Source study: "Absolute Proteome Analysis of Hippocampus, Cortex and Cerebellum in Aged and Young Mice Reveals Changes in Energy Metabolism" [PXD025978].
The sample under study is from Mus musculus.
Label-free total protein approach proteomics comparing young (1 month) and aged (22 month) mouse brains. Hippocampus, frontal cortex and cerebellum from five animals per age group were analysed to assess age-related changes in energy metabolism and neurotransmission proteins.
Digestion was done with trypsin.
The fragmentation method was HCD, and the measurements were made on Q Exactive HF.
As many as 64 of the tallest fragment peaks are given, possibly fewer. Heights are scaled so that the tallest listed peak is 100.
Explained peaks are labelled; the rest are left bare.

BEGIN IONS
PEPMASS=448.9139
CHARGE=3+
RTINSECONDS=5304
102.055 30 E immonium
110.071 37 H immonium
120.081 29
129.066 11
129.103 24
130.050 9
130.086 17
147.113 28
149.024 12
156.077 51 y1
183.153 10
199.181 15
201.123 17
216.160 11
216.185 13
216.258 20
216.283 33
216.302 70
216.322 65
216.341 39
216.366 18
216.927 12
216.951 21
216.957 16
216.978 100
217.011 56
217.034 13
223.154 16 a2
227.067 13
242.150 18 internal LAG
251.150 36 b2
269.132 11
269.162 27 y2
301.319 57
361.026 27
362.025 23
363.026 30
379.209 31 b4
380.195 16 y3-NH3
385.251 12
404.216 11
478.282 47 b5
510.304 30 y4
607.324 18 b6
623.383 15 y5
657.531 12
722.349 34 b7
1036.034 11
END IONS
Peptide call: HLAGVEDLLQLH (0.99)
Molecular formula: C60H97N17O18
Calculated monoisotopic mass: 1343.7197 Da
Error: +0.1 ppm
Share of listed intensity explained: 32%
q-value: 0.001
Neutral mass: 1343.720 Da
Peptide ends: one end was not made by the enzyme
Order not shown by the fragments: H1-L2, A3-G4, L9-Q10